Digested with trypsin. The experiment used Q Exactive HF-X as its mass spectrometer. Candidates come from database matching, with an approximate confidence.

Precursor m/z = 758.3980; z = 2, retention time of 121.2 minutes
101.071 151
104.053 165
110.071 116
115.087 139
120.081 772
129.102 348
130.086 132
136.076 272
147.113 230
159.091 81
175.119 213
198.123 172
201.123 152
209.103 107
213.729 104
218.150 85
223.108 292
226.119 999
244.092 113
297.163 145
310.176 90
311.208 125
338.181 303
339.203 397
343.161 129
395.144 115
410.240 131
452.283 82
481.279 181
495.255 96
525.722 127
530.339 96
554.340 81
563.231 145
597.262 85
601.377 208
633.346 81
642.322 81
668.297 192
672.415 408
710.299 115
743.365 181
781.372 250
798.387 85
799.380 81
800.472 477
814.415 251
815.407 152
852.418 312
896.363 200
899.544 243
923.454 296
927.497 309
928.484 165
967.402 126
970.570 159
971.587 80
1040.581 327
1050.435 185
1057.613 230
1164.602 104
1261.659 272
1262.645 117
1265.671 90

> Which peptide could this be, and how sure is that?
SYPQLLATFNAYK, 99%

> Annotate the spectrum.
101.07 Q immonium
120.08 F immonium
129.10 y1-18
130.09 y1-17
136.08 Y immonium
147.11 y1
223.11 a2
310.18 y2
339.20 internal PQL
452.28 internal PQLL
495.26 y4
633.35 y11(2+)
642.32 y5
743.37 y6
814.42 y7
927.50 y8
1040.58 y9
1265.67 y11

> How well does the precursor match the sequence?
We calculate m/z 758.3957, so the error is +3.0 ppm.

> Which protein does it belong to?
Annexin (DPMN_098065, A0A9D4R6A9, Dreissena polymorpha), residues 211 to 223.

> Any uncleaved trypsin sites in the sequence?
No missed cleavages.